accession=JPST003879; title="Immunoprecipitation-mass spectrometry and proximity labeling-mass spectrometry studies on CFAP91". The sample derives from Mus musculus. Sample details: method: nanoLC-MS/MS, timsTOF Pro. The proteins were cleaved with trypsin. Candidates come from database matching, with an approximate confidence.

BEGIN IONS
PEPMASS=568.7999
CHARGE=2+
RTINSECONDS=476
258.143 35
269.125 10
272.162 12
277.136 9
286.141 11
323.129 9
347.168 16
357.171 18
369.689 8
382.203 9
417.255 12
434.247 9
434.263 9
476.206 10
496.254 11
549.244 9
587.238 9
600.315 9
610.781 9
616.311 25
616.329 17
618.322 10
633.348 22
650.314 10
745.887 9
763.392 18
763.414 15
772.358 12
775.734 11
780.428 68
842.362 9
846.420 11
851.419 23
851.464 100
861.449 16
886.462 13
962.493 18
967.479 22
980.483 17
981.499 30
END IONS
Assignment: (cam)-VEAFQASLSK
P(correct): 40%
Competing matches: anything else - 60%
Assignments: a2 (258.143) | int. ASL (272.162) | b2 (286.141) | b3 (357.171) | y7-NH3++ (382.203) | y4 (434.263) | y6-NH3 (616.329) | y6 (633.348) | y7-NH3 (763.392) | b7-H2O (772.358) | y7 (780.428) | y8 (851.464) | y9-H2O (962.493)